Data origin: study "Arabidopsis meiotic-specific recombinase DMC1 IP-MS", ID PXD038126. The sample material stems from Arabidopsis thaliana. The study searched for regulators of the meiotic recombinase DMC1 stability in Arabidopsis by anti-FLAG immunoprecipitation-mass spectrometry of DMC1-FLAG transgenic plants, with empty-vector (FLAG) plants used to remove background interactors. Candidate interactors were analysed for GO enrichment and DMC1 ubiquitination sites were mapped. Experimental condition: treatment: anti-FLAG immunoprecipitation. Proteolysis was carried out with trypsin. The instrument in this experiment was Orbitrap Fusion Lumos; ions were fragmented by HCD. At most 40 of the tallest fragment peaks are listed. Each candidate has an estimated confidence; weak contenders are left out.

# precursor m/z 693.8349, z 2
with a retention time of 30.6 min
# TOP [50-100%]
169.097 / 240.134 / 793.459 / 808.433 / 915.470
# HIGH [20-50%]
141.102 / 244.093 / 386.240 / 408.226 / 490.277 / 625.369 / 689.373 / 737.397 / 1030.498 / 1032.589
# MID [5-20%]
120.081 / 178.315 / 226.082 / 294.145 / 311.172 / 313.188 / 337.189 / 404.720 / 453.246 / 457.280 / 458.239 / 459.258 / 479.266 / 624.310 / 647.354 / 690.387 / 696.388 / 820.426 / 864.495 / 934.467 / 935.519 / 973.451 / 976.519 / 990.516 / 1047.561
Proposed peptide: ENIDPEAQPFAR (probable, 90%)
Chemical formula: C60H91N17O21
Theoretical neutral mass: 1385.6575 Da
Residues the ladder does not order: E1-N2, P5-E6, A7-Q8, P9-R12
Assignments:
120.081 immonium F
226.082 b(2)-H2O
244.093 b(2)
458.239 y(8)²⁺
490.277 y(4)
689.373 y(6)
915.470 y(8)
1030.498 y(9)